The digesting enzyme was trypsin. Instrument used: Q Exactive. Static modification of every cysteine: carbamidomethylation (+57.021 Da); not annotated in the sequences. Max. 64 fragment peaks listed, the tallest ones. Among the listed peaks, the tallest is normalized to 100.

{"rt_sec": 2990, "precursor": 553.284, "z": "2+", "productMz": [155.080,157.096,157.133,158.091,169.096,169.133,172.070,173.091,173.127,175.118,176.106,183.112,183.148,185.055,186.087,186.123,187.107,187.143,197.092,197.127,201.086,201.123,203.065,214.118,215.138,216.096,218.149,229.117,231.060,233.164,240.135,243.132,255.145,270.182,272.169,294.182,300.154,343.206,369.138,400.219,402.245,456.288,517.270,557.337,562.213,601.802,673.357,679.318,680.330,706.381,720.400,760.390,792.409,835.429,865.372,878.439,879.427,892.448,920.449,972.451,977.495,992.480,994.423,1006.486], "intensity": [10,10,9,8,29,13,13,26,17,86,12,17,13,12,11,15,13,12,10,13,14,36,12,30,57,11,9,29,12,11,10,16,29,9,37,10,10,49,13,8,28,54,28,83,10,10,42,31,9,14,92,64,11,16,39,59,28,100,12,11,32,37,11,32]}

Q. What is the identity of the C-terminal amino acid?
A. That is arginine (R).

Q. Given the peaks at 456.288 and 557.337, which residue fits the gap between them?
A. Observed difference: 101.049. Matching residue: threonine (T). Residue mass: 101.048.

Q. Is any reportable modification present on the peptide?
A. The answer is no.

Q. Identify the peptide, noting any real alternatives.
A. VNGDYTLAPR
Estimated probability: 0.99

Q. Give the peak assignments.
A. y1-NH3 = 158.091; int AP = 169.096; int NG = 172.070; y1 = 175.118; a2 = 186.123; int TL-CO = 187.143; b2-NH3 = 197.092; int TL-H2O = 197.127; b2 = 214.118; int TL = 215.138; y2-NH3 = 255.145; y2 = 272.169; y3 = 343.206; b4-NH3 = 369.138; y4 = 456.288; y5 = 557.337; y6 = 720.400; y7 = 835.429; y8 = 892.448; y9 = 1006.486

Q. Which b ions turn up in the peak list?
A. b2.

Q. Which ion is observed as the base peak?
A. Identity of m/z 892.448: y8 - the last 8 residues (GDYTLAPR), charge 1+.

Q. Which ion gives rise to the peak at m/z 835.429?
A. m/z 835.429 is assigned as y7, that is, the last 7 residues (DYTLAPR), charge 1+.